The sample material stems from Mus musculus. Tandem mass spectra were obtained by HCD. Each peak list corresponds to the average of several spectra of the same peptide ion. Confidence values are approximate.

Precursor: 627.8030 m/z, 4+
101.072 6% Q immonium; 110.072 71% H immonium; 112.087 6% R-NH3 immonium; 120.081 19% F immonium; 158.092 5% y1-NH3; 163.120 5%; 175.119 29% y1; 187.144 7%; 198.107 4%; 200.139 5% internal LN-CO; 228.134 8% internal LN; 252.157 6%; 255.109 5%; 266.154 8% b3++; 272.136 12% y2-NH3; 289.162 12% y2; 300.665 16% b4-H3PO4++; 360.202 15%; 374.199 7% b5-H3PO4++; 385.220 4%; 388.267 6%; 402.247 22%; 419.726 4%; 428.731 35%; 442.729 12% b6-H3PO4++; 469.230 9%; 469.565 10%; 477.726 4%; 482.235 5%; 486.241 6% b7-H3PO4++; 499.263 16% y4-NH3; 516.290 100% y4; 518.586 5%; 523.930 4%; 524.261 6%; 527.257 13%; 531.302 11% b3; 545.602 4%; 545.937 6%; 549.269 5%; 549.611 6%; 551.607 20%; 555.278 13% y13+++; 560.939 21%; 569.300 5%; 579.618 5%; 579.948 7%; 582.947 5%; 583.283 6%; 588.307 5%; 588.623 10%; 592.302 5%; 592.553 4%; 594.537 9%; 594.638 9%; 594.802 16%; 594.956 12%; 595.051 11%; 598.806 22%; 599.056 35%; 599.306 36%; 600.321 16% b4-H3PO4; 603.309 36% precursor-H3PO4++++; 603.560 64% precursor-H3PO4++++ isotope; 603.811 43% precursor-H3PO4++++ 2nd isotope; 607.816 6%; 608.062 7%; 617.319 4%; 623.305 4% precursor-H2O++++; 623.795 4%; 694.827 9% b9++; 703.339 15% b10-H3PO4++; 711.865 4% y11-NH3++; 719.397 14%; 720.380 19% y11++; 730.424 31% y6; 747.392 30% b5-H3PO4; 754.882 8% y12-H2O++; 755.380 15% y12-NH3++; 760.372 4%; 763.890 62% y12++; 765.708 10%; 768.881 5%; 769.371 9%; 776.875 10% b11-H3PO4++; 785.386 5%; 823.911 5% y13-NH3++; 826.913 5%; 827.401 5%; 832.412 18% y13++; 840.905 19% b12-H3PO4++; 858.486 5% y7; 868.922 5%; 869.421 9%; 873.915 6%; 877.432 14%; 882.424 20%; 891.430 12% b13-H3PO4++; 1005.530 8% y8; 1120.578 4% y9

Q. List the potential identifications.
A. (itraq4)-RTES(ph)FHSYRDFQTLNLNR
Assignment confidence: 95%

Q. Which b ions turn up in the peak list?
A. b3 and b9.